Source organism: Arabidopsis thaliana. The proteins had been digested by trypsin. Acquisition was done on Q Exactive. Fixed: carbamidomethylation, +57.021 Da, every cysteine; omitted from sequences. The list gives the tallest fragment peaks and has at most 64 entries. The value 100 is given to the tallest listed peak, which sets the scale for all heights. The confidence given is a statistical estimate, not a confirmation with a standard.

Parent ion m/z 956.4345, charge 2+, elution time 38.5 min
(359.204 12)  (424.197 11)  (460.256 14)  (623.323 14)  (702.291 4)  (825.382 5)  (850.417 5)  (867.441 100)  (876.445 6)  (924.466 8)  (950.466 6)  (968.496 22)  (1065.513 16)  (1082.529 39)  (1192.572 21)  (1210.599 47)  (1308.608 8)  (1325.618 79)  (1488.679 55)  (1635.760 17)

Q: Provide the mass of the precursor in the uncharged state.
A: 1910.854 Da, obtained as 2 × (m/z − 1.00728).

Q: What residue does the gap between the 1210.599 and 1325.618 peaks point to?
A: A gap of 115.019 fits aspartate (D), residue mass 115.027.

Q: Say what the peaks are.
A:
ion	m/z
y7+	867.441
y11+	1325.618
y12+	1488.679
y10+	1210.599
y9+	1082.529
y8+	968.496
y10-H2O+	1192.572
y13+	1635.760
y9-NH3+	1065.513
y5+	623.323
y4+	460.256
y3+	359.204
b3+	424.197
y11-NH3+	1308.608
y8-H2O+	950.466
y7-NH3+	850.417
b5+	702.291

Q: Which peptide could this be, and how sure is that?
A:
* FEFYDQNTPFYTSPR: 99%

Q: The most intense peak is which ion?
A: mz=867.441; ion=y7+; description=the last 7 residues (PFYTSPR), charge 1+

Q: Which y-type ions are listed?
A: y3, y4, y5, y7, y8, y9, y10, y11, y12 and y13.

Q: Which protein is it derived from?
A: Glucose-1-phosphate adenylyltransferase large subunit 3, chloroplastic (APL3, P55231), residues 372 to 386 (shared; other genes: 2).